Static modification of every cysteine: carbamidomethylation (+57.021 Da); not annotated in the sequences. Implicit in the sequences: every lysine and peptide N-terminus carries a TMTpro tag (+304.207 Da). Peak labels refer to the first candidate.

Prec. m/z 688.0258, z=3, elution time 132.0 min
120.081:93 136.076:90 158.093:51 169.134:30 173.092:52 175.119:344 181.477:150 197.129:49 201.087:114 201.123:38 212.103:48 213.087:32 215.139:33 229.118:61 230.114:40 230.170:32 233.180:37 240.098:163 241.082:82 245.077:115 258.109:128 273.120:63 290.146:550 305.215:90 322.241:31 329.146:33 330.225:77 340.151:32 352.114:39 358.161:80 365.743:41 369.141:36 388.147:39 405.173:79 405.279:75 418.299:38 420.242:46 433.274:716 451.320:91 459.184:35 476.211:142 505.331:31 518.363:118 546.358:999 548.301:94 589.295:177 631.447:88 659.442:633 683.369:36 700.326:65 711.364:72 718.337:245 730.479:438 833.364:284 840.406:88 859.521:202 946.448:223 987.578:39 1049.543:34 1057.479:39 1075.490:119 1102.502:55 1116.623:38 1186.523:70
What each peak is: 158.093 (y1-NH3), 173.092 (int AE-CO), 175.119 (y1), 201.087 (int AE), 201.123 (int LD-CO), 229.118 (int LD), 230.114 (int EQ-CO), 240.098 (int EQ-H2O), 245.077 (int DE), 258.109 (int EQ), 273.120 (y2-NH3), 290.146 (y2), 305.215 (whole tag), 329.146 (int AEQ), 340.151 (int ELD-H2O), 358.161 (int ELD), 388.147 (y3-NH3), 405.173 (y3), 405.279 (a1), 433.274 (b1), 459.184 (y4-NH3), 476.211 (y4), 518.363 (a2), 546.358 (b2), 589.295 (y5), 631.447 (a3), 659.442 (b3), 700.326 (y6-H2O), 718.337 (y6), 730.479 (b4), 833.364 (y7), 859.521 (b5), 946.448 (y8), 987.578 (b6), 1057.479 (y9-H2O), 1075.490 (y9), 1116.623 (b7), 1186.523 (y10-NH3)
Ranking: {"QLLAEQELDELADDR": "99%"}
Modified residues: only the fixed ones | Chemical formula: C81[13C]7H145N21[15N]2O33 | Monoisotopic mass: 2061.0551 Da | Precursor mass error: +0.2 ppm | Intensity explained: 82% | Precursor neutral mass: 2061.056 Da

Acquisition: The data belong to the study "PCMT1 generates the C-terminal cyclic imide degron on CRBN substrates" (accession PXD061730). Species listed for the study: Homo sapiens and Mus musculus. The sample: run type: fraction series; material: hippocampus; tmt channels: wild type and Crbn knockout mice (4 each); fraction: 7. The protease here was trypsin. Acquisition details: instrument Orbitrap Eclipse, fragmentation HCD.